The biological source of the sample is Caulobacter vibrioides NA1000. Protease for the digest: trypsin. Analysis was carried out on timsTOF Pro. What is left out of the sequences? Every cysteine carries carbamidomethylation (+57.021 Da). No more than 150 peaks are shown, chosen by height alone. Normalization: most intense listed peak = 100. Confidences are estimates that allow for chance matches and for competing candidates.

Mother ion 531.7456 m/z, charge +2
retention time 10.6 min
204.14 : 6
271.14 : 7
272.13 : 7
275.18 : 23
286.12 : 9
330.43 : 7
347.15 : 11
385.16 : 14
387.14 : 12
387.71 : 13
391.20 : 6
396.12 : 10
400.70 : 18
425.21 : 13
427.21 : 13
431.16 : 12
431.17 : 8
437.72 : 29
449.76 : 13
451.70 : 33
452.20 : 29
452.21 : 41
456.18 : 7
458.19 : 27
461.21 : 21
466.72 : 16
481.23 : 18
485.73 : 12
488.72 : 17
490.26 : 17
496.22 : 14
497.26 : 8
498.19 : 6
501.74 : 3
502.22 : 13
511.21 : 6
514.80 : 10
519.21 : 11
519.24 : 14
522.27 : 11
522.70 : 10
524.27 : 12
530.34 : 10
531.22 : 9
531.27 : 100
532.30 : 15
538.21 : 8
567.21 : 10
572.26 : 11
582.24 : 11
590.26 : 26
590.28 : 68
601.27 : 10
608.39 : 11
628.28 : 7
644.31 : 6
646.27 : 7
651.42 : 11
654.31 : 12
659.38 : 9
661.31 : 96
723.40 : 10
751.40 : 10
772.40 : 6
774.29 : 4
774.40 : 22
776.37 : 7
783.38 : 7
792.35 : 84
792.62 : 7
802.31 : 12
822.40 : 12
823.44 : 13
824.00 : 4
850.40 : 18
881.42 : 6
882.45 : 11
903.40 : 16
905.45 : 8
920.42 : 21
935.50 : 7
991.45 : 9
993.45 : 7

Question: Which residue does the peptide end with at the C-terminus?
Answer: Lysine, symbol K.

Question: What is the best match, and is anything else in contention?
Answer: AAQMAAEDAGK [very high]

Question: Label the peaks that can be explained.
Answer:
271.14 → b3+
272.13 → int. AAE
275.18 → y3+
385.16 → b4-NH3+
451.70 → y9-H2O++
452.20 → y9-NH3++
456.18 → b5-NH3+
496.22 → y10++
502.22 → y5-NH3+
519.24 → y5+
572.26 → y6-H2O+
590.28 → y6+
661.31 → y7+
792.35 → y8+
903.40 → y9-NH3+
920.42 → y9+
991.45 → y10+

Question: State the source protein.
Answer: Small ribosomal subunit protein uS11 (rpsK, B8H4F7), residues 62 to 72.

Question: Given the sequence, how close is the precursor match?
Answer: Theoretical m/z 531.7479; mass error -4.2 ppm.